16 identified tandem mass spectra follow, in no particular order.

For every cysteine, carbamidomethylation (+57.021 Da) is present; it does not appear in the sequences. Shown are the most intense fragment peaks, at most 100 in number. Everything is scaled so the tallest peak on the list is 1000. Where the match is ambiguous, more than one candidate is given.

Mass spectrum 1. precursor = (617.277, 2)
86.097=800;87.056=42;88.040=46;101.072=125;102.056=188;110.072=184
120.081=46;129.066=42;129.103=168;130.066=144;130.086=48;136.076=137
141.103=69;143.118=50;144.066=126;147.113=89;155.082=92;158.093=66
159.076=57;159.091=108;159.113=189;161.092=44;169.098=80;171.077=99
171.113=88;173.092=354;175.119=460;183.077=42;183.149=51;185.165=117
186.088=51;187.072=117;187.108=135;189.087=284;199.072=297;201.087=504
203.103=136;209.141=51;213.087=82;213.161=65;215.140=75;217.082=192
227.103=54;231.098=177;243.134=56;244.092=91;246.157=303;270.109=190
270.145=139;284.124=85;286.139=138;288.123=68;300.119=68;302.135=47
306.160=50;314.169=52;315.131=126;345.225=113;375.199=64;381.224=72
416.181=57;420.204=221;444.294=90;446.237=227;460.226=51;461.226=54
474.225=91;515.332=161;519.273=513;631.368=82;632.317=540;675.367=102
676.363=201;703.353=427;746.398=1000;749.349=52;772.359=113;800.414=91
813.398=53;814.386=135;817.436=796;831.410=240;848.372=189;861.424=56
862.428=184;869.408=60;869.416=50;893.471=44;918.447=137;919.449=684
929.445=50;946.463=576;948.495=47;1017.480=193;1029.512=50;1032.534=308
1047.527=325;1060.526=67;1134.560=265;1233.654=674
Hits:
1. DTADQAWAEAR, 0.99
Calculated mass: 1232.5422 Da
Protein match: Methanesulfonate monooxygenase (msuD2, A0ABY3ZEX7)
Labelled peaks:
a1	88.040
imm. Q	101.072
imm. E	102.056
y1-17	158.093
imm. W	159.091
y1	175.119
a2	189.087
b2-18	199.072
b2	217.082
y2	246.157
b3-18	270.109
b3	288.123
int ADQ	315.131
y3	375.199
int TADQ	416.181
y4	446.237
y5	632.317
y6	703.353
y7-18	813.398
y7-17	814.386
y7	831.410
y9	1017.480

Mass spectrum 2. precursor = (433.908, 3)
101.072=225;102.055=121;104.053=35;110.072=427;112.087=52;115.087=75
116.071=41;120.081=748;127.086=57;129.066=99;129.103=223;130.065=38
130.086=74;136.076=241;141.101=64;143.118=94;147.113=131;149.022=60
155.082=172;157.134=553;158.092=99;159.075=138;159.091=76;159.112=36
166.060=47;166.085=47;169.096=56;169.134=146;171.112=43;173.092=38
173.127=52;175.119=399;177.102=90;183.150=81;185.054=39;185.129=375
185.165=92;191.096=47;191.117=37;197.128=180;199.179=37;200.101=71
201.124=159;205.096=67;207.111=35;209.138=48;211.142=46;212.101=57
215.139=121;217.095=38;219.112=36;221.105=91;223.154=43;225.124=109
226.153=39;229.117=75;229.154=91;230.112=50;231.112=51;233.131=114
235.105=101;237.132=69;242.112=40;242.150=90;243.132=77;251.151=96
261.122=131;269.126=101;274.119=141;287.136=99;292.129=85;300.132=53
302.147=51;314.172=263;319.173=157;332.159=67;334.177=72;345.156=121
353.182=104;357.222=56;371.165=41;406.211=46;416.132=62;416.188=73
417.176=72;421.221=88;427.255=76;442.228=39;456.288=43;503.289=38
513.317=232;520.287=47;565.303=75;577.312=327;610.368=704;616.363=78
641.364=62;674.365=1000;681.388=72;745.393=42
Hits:
1. ALELQAPGVM(ox)VR, 0.99
Calculated mass: 1298.7017 Da
Protein match: ATP synthase subunit alpha (atpA, A0ABY3Z0A8)
Labelled peaks:
imm. Q	101.072
imm. E	102.055
imm. M	104.053
imm. R-17	112.087
a2	157.134
y1-17	158.092
y1	175.119
b2	185.129
b3	314.172
y3-64	357.222
y3	421.221
b4	427.255
int ELQA	442.228
y5-64	513.317
y4	520.287
y5	577.312
y6-64	610.368
y6	674.365
y7	745.393

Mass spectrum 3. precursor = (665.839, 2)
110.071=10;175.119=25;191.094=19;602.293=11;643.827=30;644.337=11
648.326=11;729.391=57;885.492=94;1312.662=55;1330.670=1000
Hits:
1. AATSDRPSPATTR, 0.90
Calculated mass: 1329.6637 Da
Protein match: assimilatory sulfite reductase (ferredoxin) (sir, A0ABY3YXW1)
Labelled peaks:
y1	175.119
b6	602.293
y7	729.391
y8	885.492
prec	1330.670

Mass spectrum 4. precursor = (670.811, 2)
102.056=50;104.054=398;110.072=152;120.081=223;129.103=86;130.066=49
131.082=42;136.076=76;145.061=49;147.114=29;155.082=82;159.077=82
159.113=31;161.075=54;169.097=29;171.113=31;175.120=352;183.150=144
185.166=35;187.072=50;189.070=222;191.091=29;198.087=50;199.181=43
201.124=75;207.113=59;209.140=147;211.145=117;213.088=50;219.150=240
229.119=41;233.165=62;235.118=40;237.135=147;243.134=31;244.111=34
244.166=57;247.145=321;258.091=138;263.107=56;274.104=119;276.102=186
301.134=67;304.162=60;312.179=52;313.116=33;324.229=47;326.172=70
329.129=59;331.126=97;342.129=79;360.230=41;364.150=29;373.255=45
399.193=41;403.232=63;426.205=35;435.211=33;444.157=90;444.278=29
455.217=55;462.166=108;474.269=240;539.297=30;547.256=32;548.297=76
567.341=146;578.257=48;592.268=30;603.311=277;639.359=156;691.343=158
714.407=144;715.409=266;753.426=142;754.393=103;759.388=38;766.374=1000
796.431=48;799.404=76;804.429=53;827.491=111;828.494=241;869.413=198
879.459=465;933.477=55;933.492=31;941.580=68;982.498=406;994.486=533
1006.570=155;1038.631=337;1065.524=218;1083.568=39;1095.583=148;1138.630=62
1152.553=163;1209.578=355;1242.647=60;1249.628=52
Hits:
1. MGSADIYEAVER, 0.99
Calculated mass: 1339.6078 Da
Protein match: Acetyl-coenzyme A synthetase (acsA4, A0ABY3ZBS0)
Labelled peaks:
imm. E	102.056
imm. M	104.054
int SA-28	131.082
imm. Y	136.076
int GS	145.061
int SA	159.077
a2	161.075
int AV	171.113
y1	175.120
int AD	187.072
b2	189.070
int DI-28	201.124
int DI	229.119
b3-18	258.091
int SAD	274.104
b3	276.102
y2	304.162
b4-18	329.129
int GSAD	331.126
int YEA	364.150
y3	403.232
b5-18	444.157
b5	462.166
y4	474.269
y5	603.311
y6	766.374
y7	879.459
y8	994.486
y9	1065.524
y10	1152.553
y11	1209.578

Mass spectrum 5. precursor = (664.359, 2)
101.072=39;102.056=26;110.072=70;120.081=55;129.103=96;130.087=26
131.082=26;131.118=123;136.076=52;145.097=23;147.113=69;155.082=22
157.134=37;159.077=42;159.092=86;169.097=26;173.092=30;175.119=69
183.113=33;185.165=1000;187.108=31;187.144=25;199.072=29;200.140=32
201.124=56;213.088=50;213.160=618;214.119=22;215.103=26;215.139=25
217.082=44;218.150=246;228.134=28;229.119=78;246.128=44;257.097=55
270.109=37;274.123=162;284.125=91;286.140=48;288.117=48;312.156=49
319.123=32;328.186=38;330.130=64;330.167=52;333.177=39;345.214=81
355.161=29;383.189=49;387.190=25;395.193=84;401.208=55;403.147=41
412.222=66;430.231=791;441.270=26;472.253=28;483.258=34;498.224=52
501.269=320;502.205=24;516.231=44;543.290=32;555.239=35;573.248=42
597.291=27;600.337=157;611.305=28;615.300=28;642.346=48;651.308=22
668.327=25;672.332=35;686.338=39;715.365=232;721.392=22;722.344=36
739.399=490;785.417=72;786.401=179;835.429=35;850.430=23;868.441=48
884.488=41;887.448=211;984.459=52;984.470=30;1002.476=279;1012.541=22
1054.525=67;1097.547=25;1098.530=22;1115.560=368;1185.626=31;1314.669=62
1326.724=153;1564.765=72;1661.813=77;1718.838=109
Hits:
1. LVLDTADVAPDAK, 0.99
Calculated mass: 1326.7031 Da
Protein match: D-glycero-alpha-D-manno-heptose 1-phosphate guanylyltransferase (hddC1, A0ABY3Z569)
Labelled peaks:
y1-18	129.103
y1-17	130.087
int TA-28	145.097
y1	147.113
int TA-18	155.082
int AP	169.097
int TA	173.092
a2	185.165
int DV-28	187.108
int DT-18	199.072
y2-18	200.140
y2-17	201.124
int PD	213.088
b2	213.160
int DV	215.103
int DT	217.082
y2	218.150
int LD	229.119
int APD	284.125
int ADV	286.140
int LDT-18	312.156
int VLD	328.186
int LDT	330.167
y3	333.177
int APDA	355.161
int TADV	387.190
int DTAD	403.147
y4-18	412.222
y4	430.231
b4	441.270
y5-18	483.258
y5	501.269
y6	600.337
y7	715.365
y8	786.401
y9	887.448
y10-18	984.459
y10	1002.476
y11-18	1097.547
y11-17	1098.530
y11	1115.560

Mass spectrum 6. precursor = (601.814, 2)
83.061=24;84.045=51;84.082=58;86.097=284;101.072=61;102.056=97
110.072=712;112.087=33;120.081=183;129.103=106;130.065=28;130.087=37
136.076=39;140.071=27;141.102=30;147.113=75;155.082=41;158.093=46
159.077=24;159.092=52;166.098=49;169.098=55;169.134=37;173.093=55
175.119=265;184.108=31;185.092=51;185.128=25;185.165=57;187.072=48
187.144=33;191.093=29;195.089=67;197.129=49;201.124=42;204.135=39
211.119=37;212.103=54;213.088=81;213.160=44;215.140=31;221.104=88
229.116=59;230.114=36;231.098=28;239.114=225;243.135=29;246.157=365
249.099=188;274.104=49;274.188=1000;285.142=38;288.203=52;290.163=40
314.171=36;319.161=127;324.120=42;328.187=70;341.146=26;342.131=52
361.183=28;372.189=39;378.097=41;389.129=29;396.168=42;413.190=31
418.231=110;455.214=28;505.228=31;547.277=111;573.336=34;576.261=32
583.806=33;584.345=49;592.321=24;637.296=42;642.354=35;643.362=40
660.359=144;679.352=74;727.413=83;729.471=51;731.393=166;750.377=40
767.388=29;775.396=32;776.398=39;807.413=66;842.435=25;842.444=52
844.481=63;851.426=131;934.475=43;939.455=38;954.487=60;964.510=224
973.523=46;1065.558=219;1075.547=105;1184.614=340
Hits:
1. HTLTLFEDAR, 0.99
Calculated mass: 1201.6091 Da
Protein match: Disulfide bond formation protein D (bdbD2, A0ABY3Z9U1)
Labelled peaks:
imm. E-18	84.045
imm. L/I	86.097
imm. E	102.056
imm. H	110.072
imm. R-17	112.087
imm. F	120.081
y1-17	158.093
y1	175.119
a2	211.119
b2-18	221.104
b2	239.114
y2	246.157
y3	361.183
int LFED	505.228
y5	637.296
y6	750.377
b7	842.444
y7	851.426
b8-18	939.455
y8	964.510
y9	1065.558

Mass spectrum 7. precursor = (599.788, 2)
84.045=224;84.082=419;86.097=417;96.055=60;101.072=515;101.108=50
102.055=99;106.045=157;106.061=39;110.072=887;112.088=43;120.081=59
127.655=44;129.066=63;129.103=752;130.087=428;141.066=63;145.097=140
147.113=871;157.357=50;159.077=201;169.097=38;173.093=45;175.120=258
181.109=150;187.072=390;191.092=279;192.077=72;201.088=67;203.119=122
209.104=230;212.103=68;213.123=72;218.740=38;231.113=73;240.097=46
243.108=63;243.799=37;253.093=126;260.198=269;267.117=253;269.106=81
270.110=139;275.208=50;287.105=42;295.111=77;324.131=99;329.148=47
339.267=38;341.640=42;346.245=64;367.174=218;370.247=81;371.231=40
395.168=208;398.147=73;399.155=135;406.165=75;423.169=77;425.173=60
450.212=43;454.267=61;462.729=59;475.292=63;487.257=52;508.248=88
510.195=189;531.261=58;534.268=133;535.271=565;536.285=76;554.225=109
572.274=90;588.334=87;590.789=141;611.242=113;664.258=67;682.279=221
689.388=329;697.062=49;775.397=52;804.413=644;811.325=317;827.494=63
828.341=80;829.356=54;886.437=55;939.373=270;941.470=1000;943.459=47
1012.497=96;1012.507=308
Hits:
1. GEAHDTAEQLK, 0.99
Calculated mass: 1197.5626 Da
Protein match: Large Ala/Glu-rich protein (SRIMR7_12445, A0ABY3YYP5)
Labelled peaks:
imm. E-18	84.045
imm. K-17	84.082
imm. L/I	86.097
imm. Q	101.072
imm. K	101.108
imm. E	102.055
imm. H	110.072
y1-18	129.103
y1-17	130.087
int TA-28	145.097
y1	147.113
a2	159.077
int TA	173.093
int AH-28	181.109
b2	187.072
int EA	201.088
int AH	209.104
b3-18	240.097
int HD	253.093
y2	260.198
int AHD	324.131
int AEQ	329.148
b7^2	341.640
a4	367.174
y3-18	370.247
y3-17	371.231
b4	395.168
b8^2	406.165
y8-17^2	462.729
b5	510.195
y5	588.334
prec-18^2	590.789
b6	611.242
b7	682.279
y6	689.388
y7	804.413
b8	811.325
b9	939.373
y8	941.470
y9	1012.507

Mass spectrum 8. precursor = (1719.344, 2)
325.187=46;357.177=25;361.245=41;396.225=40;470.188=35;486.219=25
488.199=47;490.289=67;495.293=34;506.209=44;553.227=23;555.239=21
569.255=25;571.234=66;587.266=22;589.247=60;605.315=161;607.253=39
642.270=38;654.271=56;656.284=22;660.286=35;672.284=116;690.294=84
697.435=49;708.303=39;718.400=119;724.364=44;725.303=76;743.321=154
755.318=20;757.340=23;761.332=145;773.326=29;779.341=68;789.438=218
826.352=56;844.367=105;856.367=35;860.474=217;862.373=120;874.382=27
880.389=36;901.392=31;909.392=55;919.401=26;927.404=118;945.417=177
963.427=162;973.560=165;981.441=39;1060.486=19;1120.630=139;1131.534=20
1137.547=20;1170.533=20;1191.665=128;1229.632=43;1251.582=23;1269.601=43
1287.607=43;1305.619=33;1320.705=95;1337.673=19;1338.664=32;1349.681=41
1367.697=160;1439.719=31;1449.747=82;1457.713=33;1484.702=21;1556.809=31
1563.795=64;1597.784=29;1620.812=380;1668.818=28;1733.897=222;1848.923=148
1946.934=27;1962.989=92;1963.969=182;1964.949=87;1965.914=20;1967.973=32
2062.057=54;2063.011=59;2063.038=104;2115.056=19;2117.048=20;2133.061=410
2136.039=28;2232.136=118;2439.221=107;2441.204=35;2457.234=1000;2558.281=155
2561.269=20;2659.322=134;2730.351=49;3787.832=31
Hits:
1. TSSTETTATTPQVAVNDIGNEEAFLAAIDETIK, 0.99
Calculated mass: 3436.6733 Da
Protein match: S1 motif domain-containing protein (SRIMR7_31195, A0ABY3Z946)
Labelled peaks:
int PQV	325.187
y3	361.245
int PQVA	396.225
b5-18	488.199
y4	490.289
int PQVAV	495.293
b5	506.209
b6-18	589.247
y5	605.315
b6	607.253
b7-18	690.294
b7	708.303
y6	718.400
b8-18	761.332
b8	779.341
y7	789.438
y8	860.474
b9-18	862.373
b9	880.389
b10-18	963.427
y9	973.560
b10	981.441
b11-18	1060.486
y10	1120.630
y11	1191.665
b13-18	1287.607
b13	1305.619
y12	1320.705
y13	1449.747
b15-18	1457.713
y14	1563.795
y15	1620.812
y32^2	1668.818
y16	1733.897
y17	1848.923
y18	1962.989
y19	2062.057
y20-18	2115.056
y20	2133.061
y21	2232.136
y23-18	2439.221
y23	2457.234
y24	2558.281
y25	2659.322
y26	2730.351

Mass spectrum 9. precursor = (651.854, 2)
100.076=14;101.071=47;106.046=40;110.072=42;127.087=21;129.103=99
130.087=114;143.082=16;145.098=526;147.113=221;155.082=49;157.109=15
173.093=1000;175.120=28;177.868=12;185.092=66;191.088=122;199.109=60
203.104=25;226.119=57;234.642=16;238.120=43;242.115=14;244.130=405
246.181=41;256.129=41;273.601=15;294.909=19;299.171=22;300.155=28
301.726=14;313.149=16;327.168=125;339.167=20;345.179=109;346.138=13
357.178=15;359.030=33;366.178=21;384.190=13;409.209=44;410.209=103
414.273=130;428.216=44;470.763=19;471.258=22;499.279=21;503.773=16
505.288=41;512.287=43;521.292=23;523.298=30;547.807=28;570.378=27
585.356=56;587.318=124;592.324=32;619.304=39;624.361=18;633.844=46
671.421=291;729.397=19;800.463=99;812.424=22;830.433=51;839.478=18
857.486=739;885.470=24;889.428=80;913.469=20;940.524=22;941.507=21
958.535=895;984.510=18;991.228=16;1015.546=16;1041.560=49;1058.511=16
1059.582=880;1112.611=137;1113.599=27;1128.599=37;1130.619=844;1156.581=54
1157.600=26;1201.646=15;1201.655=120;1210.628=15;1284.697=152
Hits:
1. TAATTGETRPAVK, 0.99
Calculated mass: 1301.6939 Da
Protein match: Methoxymalonate biosynthesis protein (SRIMR7_12715, A0ABY3YZ74)
Labelled peaks:
y1-18	129.103
y1-17	130.087
int AA	143.082
a2	145.098
y1	147.113
b2-18	155.082
b2	173.093
int TT-18	185.092
int TT	203.104
b3-18	226.119
b3	244.130
y2	246.181
b4-18	327.168
b4	345.179
y4	414.273
b5-18	428.216
y9-18^2	470.763
y9-17^2	471.258
y10-18^2	521.292
y5	570.378
y12-18^2	592.324
y6	671.421
y7	800.463
y8-18	839.478
y8	857.486
y9-18	940.524
y9-17	941.507
y9	958.535
y10	1059.582
y11-18	1112.611
y11-17	1113.599
y11	1130.619
y12	1201.655

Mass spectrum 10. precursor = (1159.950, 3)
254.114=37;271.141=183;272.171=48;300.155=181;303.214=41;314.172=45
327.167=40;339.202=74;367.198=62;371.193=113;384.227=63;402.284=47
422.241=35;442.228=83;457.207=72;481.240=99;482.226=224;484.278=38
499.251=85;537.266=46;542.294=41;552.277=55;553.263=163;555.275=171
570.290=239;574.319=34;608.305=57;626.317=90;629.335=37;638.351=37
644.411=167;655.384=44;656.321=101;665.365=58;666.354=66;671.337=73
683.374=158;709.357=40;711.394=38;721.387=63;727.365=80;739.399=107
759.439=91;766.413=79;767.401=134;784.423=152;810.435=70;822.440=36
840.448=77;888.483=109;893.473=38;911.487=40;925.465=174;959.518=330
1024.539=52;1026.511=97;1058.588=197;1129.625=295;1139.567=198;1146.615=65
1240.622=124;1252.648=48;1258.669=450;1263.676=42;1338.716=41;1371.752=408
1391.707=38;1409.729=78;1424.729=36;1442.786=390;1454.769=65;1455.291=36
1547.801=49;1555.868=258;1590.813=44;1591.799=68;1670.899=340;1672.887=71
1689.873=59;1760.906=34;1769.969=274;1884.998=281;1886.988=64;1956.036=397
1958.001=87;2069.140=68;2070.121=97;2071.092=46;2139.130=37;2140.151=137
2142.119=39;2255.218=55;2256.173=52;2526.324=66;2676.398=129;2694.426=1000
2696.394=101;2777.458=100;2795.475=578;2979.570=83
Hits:
1. QAALDAITPAGTLDALADVDLAIEAVAEDLEVKR, 0.99
Calculated mass: 3476.8250 Da
Protein match: 3-hydroxybutyryl-CoA dehydrogenase (mmgB1, A0ABY3YV66)
Labelled peaks:
b3-17	254.114
b3	271.141
int ALD	300.155
y2	303.214
int AIE	314.172
int TPAG	327.167
b4-17	367.198
int AALD	371.193
b4	384.227
y3	402.284
b5-18	481.240
b5-17	482.226
b5	499.251
a6	542.294
b6-18	552.277
b6-17	553.263
int PAGTLD	555.275
b6	570.290
y5	644.411
a7	655.384
b7-18	665.365
b7-17	666.354
b7	683.374
y6	759.439
b8-18	766.413
b8-17	767.401
b8	784.423
y7	888.483
y8	959.518
y9	1058.588
y10	1129.625
y11	1258.669
y24^2	1263.676
y12	1371.752
b15	1409.729
y13	1442.786
y14	1555.868
y15	1670.899
y16	1769.969
y17	1884.998
y18	1956.036
y20	2140.151
y24	2526.324
y26-18	2676.398
y26	2694.426
y27-18	2777.458
y27	2795.475

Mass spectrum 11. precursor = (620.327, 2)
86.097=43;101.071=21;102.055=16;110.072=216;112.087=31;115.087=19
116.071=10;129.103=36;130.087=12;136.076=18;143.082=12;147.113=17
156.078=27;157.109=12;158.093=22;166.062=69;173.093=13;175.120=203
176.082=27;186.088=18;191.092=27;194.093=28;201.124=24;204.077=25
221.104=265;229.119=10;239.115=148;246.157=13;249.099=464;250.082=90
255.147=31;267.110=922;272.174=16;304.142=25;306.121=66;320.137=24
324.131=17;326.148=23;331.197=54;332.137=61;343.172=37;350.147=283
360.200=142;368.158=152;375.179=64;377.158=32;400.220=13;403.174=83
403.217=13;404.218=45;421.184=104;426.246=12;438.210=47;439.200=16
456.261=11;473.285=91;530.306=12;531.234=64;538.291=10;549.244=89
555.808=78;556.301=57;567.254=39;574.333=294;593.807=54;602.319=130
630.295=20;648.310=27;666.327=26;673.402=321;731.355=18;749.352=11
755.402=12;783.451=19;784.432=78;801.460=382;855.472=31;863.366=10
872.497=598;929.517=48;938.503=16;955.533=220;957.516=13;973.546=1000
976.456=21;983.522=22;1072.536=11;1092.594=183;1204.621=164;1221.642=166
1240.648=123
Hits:
1. EHTAQVTLGQR, 0.99
Calculated mass: 1238.6367 Da
Labelled peaks:
imm. L/I	86.097
imm. Q	101.071
a1	102.055
imm. H	110.072
imm. R-17	112.087
y1-18	157.109
y1-17	158.093
int TA	173.093
y1	175.120
int GQ	186.088
int VT	201.124
a2	239.115
b2-18	249.099
b2	267.110
y3-17	343.172
b3-18	350.147
y3	360.200
b3	368.158
int TAQV	400.220
b4-18	421.184
int HTAQ	438.210
b4	439.200
y4-17	456.261
y4	473.285
b5-18	549.244
y10^2	555.808
b5	567.254
y5	574.333
b6-18	648.310
b6	666.327
y6	673.402
y7-18	783.451
y7-17	784.432
y7	801.460
y8-17	855.472
y8	872.497
y9-18	955.533
y9	973.546
y10-18	1092.594

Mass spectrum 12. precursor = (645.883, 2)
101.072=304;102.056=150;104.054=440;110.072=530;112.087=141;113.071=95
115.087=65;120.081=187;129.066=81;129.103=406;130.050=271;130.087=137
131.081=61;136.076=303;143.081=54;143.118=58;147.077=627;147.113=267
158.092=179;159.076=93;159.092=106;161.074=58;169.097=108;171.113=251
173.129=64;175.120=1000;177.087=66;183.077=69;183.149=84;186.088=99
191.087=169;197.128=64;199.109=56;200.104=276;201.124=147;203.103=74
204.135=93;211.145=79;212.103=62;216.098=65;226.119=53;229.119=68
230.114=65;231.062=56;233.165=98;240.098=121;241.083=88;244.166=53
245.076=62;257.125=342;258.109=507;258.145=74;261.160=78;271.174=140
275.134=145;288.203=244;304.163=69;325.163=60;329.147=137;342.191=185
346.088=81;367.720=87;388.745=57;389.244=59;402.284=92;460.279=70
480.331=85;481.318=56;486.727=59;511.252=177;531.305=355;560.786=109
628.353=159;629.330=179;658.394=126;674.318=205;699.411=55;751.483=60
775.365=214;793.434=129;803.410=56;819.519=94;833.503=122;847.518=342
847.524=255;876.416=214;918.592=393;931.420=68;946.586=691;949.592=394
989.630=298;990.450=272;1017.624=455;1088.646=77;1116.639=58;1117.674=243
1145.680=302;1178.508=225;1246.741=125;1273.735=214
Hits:
1. NARPTPGVPILR, 0.99
Calculated mass: 1289.7568 Da
Protein match: RsbT antagonist protein RsbS (rsbS, A0ABY3ZD36)
Labelled peaks:
imm. R-17	112.087
a2	158.092
y1	175.120
b2	186.088
y2-17	271.174
y2	288.203
b3-17	325.163
b3	342.191
y4-18	480.331
y4-17	481.318
y7	751.483
b8	793.434
y9	949.592

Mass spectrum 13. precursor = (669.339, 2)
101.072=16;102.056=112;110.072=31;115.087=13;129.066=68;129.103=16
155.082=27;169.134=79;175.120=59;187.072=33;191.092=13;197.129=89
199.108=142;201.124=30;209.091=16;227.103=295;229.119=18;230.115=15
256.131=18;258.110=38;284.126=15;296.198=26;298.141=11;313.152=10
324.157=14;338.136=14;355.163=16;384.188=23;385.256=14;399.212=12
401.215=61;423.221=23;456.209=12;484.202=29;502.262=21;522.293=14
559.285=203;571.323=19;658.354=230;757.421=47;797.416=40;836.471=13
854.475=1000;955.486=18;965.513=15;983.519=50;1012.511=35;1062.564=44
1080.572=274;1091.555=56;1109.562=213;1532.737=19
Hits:
1. AGEPEPVVGTPER, 0.99
Calculated mass: 1336.6623 Da
Protein match: 2-C-methyl-D-erythritol 4-phosphate cytidylyltransferase (ispD, A0ABY3Z1L4)
Labelled peaks:
a2	101.072
imm. E	102.056
b2	129.066
int PV-28	169.134
y1	175.120
int GE	187.072
int PV	197.129
int TP	199.108
int EP-18	209.091
int EP	227.103
a3	230.115
int GTP	256.131
b3	258.110
int GEP	284.126
int PVV	296.198
int PEP	324.157
b4	355.163
y3-17	384.188
y3	401.215
a5	456.209
b5	484.202
y4	502.262
int PEPVV	522.293
y5	559.285
y6	658.354
y7	757.421
y8-18	836.471
y8	854.475
y9-18	965.513
y9	983.519
y10-18	1062.564
y10	1080.572

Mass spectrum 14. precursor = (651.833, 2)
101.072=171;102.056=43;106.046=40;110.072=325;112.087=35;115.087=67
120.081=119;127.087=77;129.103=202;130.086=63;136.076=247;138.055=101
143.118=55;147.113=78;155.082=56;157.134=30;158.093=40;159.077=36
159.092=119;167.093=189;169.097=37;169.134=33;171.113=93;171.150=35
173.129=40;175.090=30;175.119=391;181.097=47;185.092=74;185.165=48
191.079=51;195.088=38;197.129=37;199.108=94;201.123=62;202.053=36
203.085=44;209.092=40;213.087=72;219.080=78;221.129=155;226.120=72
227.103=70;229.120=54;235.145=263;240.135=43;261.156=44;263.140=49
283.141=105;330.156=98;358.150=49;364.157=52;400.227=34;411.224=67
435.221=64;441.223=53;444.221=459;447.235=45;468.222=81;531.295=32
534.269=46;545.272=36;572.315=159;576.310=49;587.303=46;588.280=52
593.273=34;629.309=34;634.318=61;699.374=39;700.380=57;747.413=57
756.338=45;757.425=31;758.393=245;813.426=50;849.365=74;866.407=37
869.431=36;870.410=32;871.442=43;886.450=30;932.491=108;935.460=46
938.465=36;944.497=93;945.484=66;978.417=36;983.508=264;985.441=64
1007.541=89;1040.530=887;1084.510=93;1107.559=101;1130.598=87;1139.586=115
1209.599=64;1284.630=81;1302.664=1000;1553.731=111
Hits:
1. YVGPQWKPGDR, 0.99
Calculated mass: 1301.6517 Da
Protein match: LPXTG cell wall anchor domain-containing protein (SRIMR7_14800, A0ABY3Z0B5)
Labelled peaks:
imm. Q	101.072
imm. R-17	112.087
imm. Y	136.076
y1-17	158.093
imm. W	159.092
y1	175.119
a2	235.145
b2	263.140
int GPQ	283.141
y7-17^2	435.221
y4	444.221
b5	545.272
y5	572.315
y6	758.393
y7-17	869.431
y7	886.450
y8	983.508
y9	1040.530
y10	1139.586
prec	1302.664

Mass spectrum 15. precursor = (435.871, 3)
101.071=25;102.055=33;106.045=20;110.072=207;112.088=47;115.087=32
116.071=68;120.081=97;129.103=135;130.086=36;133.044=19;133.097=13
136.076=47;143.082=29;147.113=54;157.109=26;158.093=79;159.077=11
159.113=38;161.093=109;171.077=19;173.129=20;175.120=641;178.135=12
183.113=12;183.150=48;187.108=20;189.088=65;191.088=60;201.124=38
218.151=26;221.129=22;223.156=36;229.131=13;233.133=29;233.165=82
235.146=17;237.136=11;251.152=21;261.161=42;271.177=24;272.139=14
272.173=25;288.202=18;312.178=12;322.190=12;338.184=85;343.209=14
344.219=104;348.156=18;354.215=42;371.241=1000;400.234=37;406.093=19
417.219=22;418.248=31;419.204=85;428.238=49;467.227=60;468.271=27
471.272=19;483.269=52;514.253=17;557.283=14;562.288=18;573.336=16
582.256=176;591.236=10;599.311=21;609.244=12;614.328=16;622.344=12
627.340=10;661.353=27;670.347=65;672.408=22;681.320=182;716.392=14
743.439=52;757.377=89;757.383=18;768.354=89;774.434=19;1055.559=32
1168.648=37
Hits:
1. HPMGEGVDPNPR, 0.90
Calculated mass: 1304.5932 Da
Protein match: 3-oxoadipyl-CoA/3-oxo-5,6-dehydrosuberyl-CoA thiolase (paaJ3, A0ABY3YWU4)
Labelled peaks:
imm. E	102.055
imm. H	110.072
imm. R-17	112.088
y1-18	157.109
y1-17	158.093
y1	175.120
y2	272.173
y4	483.269
b6-18	591.236
b6	609.244

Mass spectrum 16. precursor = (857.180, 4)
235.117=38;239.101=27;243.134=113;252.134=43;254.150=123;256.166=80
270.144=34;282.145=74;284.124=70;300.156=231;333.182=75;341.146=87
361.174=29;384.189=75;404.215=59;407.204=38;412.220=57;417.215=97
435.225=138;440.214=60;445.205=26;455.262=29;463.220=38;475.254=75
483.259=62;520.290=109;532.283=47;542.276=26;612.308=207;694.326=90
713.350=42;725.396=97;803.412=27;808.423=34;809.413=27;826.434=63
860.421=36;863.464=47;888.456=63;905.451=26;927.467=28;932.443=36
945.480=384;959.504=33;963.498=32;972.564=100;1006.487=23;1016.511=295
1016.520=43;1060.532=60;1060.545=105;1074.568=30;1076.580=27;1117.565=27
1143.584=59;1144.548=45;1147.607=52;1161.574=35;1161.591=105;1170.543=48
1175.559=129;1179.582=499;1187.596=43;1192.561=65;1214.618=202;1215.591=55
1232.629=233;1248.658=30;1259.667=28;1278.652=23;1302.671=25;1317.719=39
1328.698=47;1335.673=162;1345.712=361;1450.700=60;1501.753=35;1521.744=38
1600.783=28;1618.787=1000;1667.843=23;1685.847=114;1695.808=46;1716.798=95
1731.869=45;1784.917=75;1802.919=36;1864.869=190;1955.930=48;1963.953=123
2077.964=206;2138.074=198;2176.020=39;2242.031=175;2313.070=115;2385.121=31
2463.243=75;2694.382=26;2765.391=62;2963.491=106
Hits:
1. ELGYPTANVETLPHTAIPADGVYAGYLHAAGEK, 0.99
Calculated mass: 3424.6939 Da
Protein match: Riboflavin biosynthesis protein (ribF, A0ABY3YY44)
Labelled peaks:
int PH	235.117
b2	243.134
int PTA-18	252.134
int PTA	270.144
b3-18	282.145
int PAD	284.124
b3	300.156
y3	333.182
int PADG	341.146
int PTAN	384.189
y4	404.215
int PHTA	407.204
a4	435.225
int PADGV	440.214
b4-18	445.205
b4	463.220
y5	475.254
int PTANV	483.259
int PHTAI	520.290
y6	612.308
y7	725.396
y8	888.456
b9-18	927.467
b9	945.480
y10	1016.520
y21-18^2	1060.532
y22-17^2	1117.565
y11-18	1161.574
b11	1175.559
y11	1179.582
y12	1278.652
y13	1335.673
y14	1450.700
y15	1521.744
y16-18	1600.783
y16	1618.787
y17	1731.869
y18-18	1784.917
y18	1802.919
y21	2138.074
b24-18	2463.243
y26	2694.382
y27	2765.391
y29	2963.491

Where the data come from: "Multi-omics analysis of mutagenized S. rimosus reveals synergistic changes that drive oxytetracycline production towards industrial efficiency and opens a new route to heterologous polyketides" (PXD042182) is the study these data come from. Sampled organism(s): Streptomyces rimosus subsp. rimosus. The digesting enzyme was trypsin. The mass spectrometer used for acquisition was Q Exactive HF. Multiply charged fragments may be listed at their singly charged m/z, since the data were charge-deconvoluted.